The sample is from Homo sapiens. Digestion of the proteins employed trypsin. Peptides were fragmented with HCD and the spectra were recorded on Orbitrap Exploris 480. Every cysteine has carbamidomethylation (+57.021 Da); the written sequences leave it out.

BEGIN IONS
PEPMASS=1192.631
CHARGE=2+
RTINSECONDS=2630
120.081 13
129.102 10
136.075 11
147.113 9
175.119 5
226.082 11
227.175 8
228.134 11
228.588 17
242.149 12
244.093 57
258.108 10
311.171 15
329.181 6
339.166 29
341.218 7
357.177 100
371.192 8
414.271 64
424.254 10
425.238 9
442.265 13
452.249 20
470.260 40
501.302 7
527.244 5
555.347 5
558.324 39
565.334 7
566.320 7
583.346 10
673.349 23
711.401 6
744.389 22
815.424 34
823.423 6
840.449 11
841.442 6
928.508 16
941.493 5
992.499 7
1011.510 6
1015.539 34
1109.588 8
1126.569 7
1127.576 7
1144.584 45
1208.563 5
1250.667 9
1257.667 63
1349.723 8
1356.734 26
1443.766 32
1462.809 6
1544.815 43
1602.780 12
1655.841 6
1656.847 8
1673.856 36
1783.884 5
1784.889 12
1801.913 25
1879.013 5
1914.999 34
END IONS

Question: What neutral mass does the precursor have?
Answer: The expression (m/z − 1.00728) × 2 evaluates to 2383.247 Da.

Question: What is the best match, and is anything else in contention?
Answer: ENLILQETSVIESLAADGSPGLK - firm

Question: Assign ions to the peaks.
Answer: [(357.177, "b3"), (414.271, "y4"), (1257.667, "y13"), (244.093, "b2"), (1144.584, "y12"), (1544.815, "y16"), (470.260, "b4"), (558.324, "y6"), (1673.856, "y17"), (1015.539, "y11"), (815.424, "y9"), (1914.999, "y19"), (1443.766, "y15"), (339.166, "b3-H2O"), (1356.734, "y14"), (1801.913, "y18"), (673.349, "y7"), (744.389, "y8"), (452.249, "b4-H2O"), (928.508, "y10"), (442.265, "a4"), (1784.889, "y18-NH3"), (242.149, "internal-LQ"), (840.449, "b7"), (228.134, "internal-NL"), (226.082, "b2-H2O"), (583.346, "b5"), (129.102, "y1-H2O"), (258.108, "internal-QE"), (147.113, "y1"), (1109.588, "b10-H2O"), (1656.847, "y17-H2O isotope"), (227.175, "internal-LI"), (371.192, "internal-LQE"), (566.320, "b5-NH3"), (341.218, "internal-NLI"), (565.334, "b5-H2O"), (1127.576, "y12-H2O isotope"), (1126.569, "y12-H2O"), (501.302, "y5"), (711.401, "b6"), (329.181, "a3"), (823.423, "b7-NH3"), (1655.841, "y17-H2O"), (941.493, "b8"), (555.347, "a5")]

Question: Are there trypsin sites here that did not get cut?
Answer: Missed sites: 0.

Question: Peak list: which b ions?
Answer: b2, b3, b4, b5, b6, b7 and b8.

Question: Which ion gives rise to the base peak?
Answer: The annotation at m/z 357.177 is b3, which stands for the first 3 residues (ENL), charge 1+.

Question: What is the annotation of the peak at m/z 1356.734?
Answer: m/z 1356.734 is due to y14, that is, the last 14 residues (VIESLAADGSPGLK), charge 1+.